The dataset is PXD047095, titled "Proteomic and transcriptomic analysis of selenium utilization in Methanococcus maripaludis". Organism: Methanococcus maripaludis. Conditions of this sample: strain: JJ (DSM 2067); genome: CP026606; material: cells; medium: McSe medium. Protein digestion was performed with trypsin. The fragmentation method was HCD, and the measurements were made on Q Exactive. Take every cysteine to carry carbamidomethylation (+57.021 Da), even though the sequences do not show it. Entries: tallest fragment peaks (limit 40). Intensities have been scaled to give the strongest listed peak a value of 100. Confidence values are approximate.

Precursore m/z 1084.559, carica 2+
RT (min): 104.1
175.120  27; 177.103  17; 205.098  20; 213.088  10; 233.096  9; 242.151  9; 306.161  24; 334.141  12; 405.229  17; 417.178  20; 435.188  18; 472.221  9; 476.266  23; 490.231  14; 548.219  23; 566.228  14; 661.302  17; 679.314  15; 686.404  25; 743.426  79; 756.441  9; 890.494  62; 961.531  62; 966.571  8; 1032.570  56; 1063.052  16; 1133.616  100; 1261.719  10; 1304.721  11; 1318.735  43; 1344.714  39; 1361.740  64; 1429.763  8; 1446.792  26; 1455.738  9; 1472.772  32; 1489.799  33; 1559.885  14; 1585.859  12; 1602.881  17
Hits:
1. GFETMLQGK[Carbamyl]TAAFGPIAVMR, probability 90%
Formula: C96H154N26O27S2 | Calculated monoisotopic mass: 2167.0918 Da | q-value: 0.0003 | Stretches of unproven order: G1-F2, P15-I16
Assigned peaks: 175.120: y1 | 177.103: a2 | 205.098: b2 | 233.096: int(TM) | 242.151: int(LQ) | 306.161: y2 | 334.141: b3 | 405.229: y3 | 417.178: b4-H2O | 435.188: b4 | 476.266: y4 | 548.219: b5-H2O | 566.228: b5 | 661.302: b6-H2O | 679.314: b6 | 686.404: y6 | 743.426: y7 | 890.494: y8 | 961.531: y9 | 1032.570: y10 | 1133.616: y11 | 1304.721: y12 | 1344.714: y13-NH3 | 1361.740: y13 | 1472.772: y14-NH3 | 1489.799: y14 | 1585.859: y15-NH3 | 1602.881: y15